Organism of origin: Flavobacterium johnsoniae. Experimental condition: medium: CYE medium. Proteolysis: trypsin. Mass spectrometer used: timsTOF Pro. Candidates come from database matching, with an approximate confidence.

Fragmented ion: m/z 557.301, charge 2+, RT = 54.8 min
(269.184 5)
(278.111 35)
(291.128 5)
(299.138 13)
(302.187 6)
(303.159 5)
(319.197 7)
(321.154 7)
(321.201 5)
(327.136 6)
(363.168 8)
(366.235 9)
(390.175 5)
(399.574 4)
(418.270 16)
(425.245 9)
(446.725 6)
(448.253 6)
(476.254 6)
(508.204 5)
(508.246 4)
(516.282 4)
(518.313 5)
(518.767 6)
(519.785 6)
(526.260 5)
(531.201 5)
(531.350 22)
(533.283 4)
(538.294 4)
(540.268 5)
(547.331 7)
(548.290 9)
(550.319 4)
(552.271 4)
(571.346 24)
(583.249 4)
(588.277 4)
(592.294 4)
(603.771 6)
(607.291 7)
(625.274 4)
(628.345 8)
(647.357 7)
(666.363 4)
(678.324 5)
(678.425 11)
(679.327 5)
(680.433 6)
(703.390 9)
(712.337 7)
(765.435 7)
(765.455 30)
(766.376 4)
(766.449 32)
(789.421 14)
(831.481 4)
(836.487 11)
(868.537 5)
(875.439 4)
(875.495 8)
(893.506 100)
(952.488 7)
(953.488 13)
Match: GYGASFLVATK
Match confidence: 99%
Mods: none; Explained intensity: 44%; Bonds covered: 7 of 10; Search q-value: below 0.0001; Species: Flavobacterium johnsoniae
Fragment ions: 278.111 b3; 319.197 y3; 363.168 int. GASF; 418.270 y4; 519.785 y10-H2O^2+; 531.350 y5; 548.290 prec-H2O^2+; 583.249 b6; 678.324 b7-H2O; 678.425 y6; 765.455 y7; 836.487 y8; 875.495 y9-H2O; 893.506 y9